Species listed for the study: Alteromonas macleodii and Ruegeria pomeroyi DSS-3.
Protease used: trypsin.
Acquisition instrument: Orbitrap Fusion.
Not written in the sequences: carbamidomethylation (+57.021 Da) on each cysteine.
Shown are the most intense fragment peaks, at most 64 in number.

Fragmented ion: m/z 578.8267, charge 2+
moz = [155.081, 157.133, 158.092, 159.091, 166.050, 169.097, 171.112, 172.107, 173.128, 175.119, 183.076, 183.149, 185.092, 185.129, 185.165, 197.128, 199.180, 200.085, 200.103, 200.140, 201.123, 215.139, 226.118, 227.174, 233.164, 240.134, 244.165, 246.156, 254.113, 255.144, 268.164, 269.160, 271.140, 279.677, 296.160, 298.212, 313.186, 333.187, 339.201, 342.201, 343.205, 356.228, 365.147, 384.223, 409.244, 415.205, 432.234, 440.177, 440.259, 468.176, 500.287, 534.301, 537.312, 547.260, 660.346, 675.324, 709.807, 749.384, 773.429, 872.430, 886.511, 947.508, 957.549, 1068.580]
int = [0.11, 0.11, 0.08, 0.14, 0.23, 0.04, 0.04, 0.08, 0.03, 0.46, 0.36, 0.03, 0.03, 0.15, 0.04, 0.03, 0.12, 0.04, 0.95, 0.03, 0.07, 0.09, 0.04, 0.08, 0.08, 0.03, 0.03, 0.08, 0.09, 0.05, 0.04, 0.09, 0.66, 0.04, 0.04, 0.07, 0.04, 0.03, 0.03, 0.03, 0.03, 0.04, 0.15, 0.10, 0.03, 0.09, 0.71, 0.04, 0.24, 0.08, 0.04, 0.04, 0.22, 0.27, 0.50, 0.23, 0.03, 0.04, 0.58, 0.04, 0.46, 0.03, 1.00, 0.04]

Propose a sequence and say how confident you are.
AQALLLDWAR
Confidence in the match: very strong, 99%

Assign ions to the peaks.
175.119 y1; 246.156 y2; 432.234 y3; 547.260 y4; 660.346 y5; 773.429 y6; 886.511 y7; 957.549 y8; 200.103 b2; 271.140 b3; 384.223 b4; 158.092 y1-NH3; 415.205 y3-NH3; 1068.580 y9-NH3; 534.301 y9-H2O²⁺; 183.076 b2-NH3; 254.113 b3-NH3; 172.107 a2; 356.228 a4; 157.133 int. AL-CO; 185.129 int. AL; 199.180 int. LL-CO; 227.174 int. LL; 298.212 int. ALL; 313.186 int. QAL; 342.201 int. LLD; 159.091 W immonium